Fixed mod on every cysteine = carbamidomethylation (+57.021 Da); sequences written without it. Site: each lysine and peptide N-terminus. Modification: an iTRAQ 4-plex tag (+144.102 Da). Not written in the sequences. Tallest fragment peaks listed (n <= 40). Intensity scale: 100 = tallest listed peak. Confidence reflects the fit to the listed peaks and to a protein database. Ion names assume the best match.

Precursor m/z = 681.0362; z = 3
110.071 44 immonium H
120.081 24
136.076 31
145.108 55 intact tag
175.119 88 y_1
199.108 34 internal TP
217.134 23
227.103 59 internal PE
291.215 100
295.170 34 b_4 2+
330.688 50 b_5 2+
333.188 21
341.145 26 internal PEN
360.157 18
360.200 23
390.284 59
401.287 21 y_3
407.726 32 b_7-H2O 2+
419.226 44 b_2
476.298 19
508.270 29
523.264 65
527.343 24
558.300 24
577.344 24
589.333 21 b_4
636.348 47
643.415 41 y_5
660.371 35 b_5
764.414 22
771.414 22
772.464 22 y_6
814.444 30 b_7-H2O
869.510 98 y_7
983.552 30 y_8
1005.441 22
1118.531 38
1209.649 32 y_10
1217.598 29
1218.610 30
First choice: HHLGAATPENPEIELLR
Chance of being right: 0.99
Modified residues: only the fixed ones; Share of listed intensity explained: 53%; Cleavages seen: 10 of 16; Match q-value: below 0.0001; From protein: c-Myc-binding protein (Mycbp, Q9EQS3); Location: 50-66; Species: Mus musculus; Order taken from the database: H1-H2, L3-G4, A6-T7, P8-E9, I13-E14

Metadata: In terms of species, the sample is from Mus musculus. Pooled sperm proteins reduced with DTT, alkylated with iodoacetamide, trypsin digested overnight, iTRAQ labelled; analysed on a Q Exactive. Recorded for this sample: material: sperm; itraq mix: Cmtm4 knockout and wild type. The protein sample was treated with trypsin for digestion. What were the spectra measured on? Q Exactive.